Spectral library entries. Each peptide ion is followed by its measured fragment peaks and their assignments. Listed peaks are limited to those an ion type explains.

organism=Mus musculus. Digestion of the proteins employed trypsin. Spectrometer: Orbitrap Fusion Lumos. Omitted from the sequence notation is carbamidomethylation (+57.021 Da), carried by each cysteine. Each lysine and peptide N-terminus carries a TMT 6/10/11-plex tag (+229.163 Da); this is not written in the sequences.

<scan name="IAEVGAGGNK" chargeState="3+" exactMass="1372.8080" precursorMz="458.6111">
<MZ>157.10 172.07 186.09 229.09 230.17 245.66 265.66 315.26 343.26 376.28 386.30 414.29 473.29 490.32 515.34 530.32 543.34 547.34 587.34 604.36 614.41 624.39 642.40 671.43 675.40 681.41 699.43 732.42 742.47 770.46</MZ>
<y>1 3 2 1 63 2 2 12 22 33 4 30 10 16 17 2 100 16 4 29 5 2 17 1 3 6 48 4 2 3</y>
<label>"int(VG)" "int(GN)" "int(GAG)" "int(GGN)" "whole tag" "y(2)(2+)" "y(3)-NH3(2+)" "a(1)" "b(1)" "y(1)" "a(2)" "b(2)" "y(2)-NH3" "y(2)" "a(3)" "y(3)-NH3" "b(3)" "y(3)" "y(4)-NH3" "y(4)" "a(4)" "b(4)-H2O" "b(4)" "a(5)" "y(5)" "b(5)-H2O" "b(5)" "y(6)" "a(6)" "b(6)"</label>
</scan>
Chance of being right: 0.99

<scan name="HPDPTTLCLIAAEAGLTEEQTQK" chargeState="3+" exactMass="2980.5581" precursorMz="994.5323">
<MZ>133.04 143.08 187.14 201.09 203.10 213.09 215.14 227.18 230.11 230.17 231.10 240.10 246.13 258.11 272.12 274.12 282.15 290.16 300.16 338.68 339.23 360.14 367.23 376.28 380.20 387.21 389.21 430.73 439.73 487.27 487.31 496.28 504.34 567.28 576.29 579.31 605.38 632.83 689.37 689.88 715.43 716.42 733.44 759.40 777.41 844.47 860.45 862.48 872.45 878.46 963.54 973.53 991.54 1092.57 1123.58 1151.57 1205.66 1236.66 1262.68 1264.66 1333.72 1377.74 1462.76</MZ>
<y>21 4 3 7 4 7 4 4 3 76 5 4 10 4 5 11 8 11 4 5 11 3 53 48 15 7 14 67 28 23 7 19 27 5 53 100 37 25 7 9 4 6 18 4 11 5 11 16 7 11 6 9 34 22 5 16 4 6 13 16 5 5 3</y>
<label>"imm(C(cam))" "int(AA)" "int(TL-CO)" "int(AE)" "int(TT)" "int(PD)" "int(TL)" "int(LI)" "int(QT)" "whole tag" "int(TE)" "int(EQ-H2O)" "int(LC-CO)" "int(EQ)" "int(AAE)" "int(LC)" "int(PTT-H2O)" "b(3)(2+)" "int(PTT)" "b(4)(2+)" "a(1)" "int(TEE)" "b(1)" "y(1)" "b(5)-H2O(2+)" "int(LCL)" "b(5)(2+)" "b(6)-H2O(2+)" "b(6)(2+)" "b(7)-H2O(2+)" "y(2)-NH3" "b(7)(2+)" "y(2)" "b(8)-H2O(2+)" "b(8)(2+)" "b(3)" "y(3)" "b(9)(2+)" "b(10)(2+)" "b(10)(2+)+i" "y(4)-H2O" "y(4)-NH3" "y(4)" "b(5)-H2O" "b(5)" "y(5)-H2O" "b(14)(2+)" "y(5)" "y(22)(3+)" "b(6)" "a(7)" "b(7)-H2O" "b(7)" "y(7)" "a(8)" "b(8)" "y(8)" "a(9)" "y(9)" "b(9)" "y(10)" "b(10)" "y(11)"</label>
</scan>
Chance of being right: 0.95

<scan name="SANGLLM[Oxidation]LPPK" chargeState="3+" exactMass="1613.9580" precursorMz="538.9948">
<MZ>230.17 233.13 237.17 261.13 285.69 289.21 317.20 376.28 388.24 473.33 502.28 531.31 552.37 559.30 570.38 644.39 655.36 672.39 683.47 757.48 768.45 785.47 868.51 932.51</MZ>
<y>53 5 12 5 21 4 4 83 6 88 8 3 5 68 68 28 4 100 6 4 4 48 10 12</y>
<label>"whole tag" "int(LM[Oxidation]-CO)" "y(2)(2+)" "int(LM[Oxidation])" "y(3)(2+)" "a(1)" "b(1)" "y(1)" "b(2)" "y(2)" "b(3)" "a(4)" "y(3)-H2O" "b(4)" "y(3)" "a(5)" "b(5)-NH3" "b(5)" "y(4)" "a(6)" "b(6)-NH3" "b(6)" "b(7)-CH4SO" "b(7)"</label>
</scan>
Chance of being right: 0.99

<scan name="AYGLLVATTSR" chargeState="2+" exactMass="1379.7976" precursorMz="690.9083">
<MZ>136.08 158.09 171.11 175.12 185.09 189.09 203.10 213.16 230.17 245.12 262.15 272.16 273.21 284.20 301.21 334.18 346.17 363.20 374.22 383.27 436.28 447.22 447.26 464.25 464.27 518.26 521.29 535.28 606.38 634.38 681.90 719.47 747.46 846.53 860.52 1018.61 1080.60</MZ>
<y>6 10 3 33 5 3 2 3 100 12 6 2 25 7 36 8 5 5 2 2 6 3 4 4 10 2 24 8 16 52 5 6 65 20 4 2 18</y>
<label>"imm(Y)" "y(1)-NH3" "int(GL)" "y(1)" "int(TT-H2O)" "int(TS)" "int(TT)" "int(LV)" "whole tag" "y(2)-NH3" "y(2)" "int(VAT)" "a(1)" "int(GLL)" "b(1)" "int(YGL)" "y(3)-NH3" "y(3)" "y(7)(2+)" "int(GLLV)" "a(2)" "y(4)-NH3" "int(YGLL)" "y(4)" "b(2)" "y(5)-NH3" "b(3)" "y(5)" "a(4)" "b(4)" "prec-H2O(2+)" "a(5)" "b(5)" "b(6)" "y(8)" "b(8)" "y(10)"</label>
</scan>
Chance of being right: 0.99

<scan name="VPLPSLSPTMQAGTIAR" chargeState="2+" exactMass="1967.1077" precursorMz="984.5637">
<MZ>158.09 175.12 229.13 230.17 246.16 280.17 298.18 301.24 329.24 359.24 385.21 395.23 426.29 458.21 460.29 511.38 517.31 529.25 539.38 588.35 595.35 716.41 723.46 836.55 847.45 923.58 948.49 1028.52 1045.55 1132.58 1245.66 1332.70 1411.74 1412.74 1429.75 1430.75 1621.87 1622.87 1639.89 1640.89</MZ>
<y>1 7 2 100 1 4 3 43 34 1 4 1 6 4 1 4 2 2 5 3 1 2 1 1 2 2 2 1 10 5 2 3 1 1 9 9 1 2 11 14</y>
<label>"y(1)-NH3" "y(1)" "y(2)-NH3" "whole tag" "y(2)" "int(LPS-H2O)" "int(LPS)" "a(1)" "b(1)" "y(3)" "int(PSLS)" "int(PLPS)" "b(2)" "int(PTMQ)" "y(4)" "a(3)" "y(5)" "int(PTMQA)" "b(3)" "y(6)" "int(PLPSLS)" "y(7)" "b(5)" "b(6)" "y(8)" "b(7)" "y(9)" "y(10)-NH3" "y(10)" "y(11)" "y(12)" "y(13)" "y(14)-H2O" "y(14)-H2O+i" "y(14)" "y(14)+i" "y(16)-H2O" "y(16)-NH3" "y(16)" "y(16)+i"</label>
</scan>
Chance of being right: 0.99